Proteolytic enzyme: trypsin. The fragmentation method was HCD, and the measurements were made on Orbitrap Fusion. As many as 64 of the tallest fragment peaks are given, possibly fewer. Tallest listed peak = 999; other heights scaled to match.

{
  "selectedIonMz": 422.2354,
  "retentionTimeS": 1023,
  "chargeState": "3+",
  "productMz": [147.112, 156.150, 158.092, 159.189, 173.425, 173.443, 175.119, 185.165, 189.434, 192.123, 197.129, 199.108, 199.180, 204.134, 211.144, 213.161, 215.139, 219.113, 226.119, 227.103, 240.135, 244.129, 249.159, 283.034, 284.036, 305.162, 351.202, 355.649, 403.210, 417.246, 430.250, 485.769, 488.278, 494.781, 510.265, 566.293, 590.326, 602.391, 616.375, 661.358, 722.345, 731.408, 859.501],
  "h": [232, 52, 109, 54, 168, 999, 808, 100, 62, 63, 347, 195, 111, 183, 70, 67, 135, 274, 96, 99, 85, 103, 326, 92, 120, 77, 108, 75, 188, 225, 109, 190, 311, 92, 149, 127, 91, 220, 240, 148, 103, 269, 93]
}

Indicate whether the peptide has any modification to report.
No, there is none to report.

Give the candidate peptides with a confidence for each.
{"YIEKDKALER": "99%"}

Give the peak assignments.
  175.119 y1
  249.159 a2
  488.278 y4
  731.408 y6
  616.375 y5
  417.246 y3
  485.769 y8-18^2+
  430.250 y7^2+
  158.092 y1-17
  859.501 y7
  494.781 y8^2+

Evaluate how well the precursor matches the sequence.
Since the calculated m/z is 422.2347, the error works out to +1.6 ppm.

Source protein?
Chaperone protein ClpB (clpB, Q187Y8), residues 327 to 336.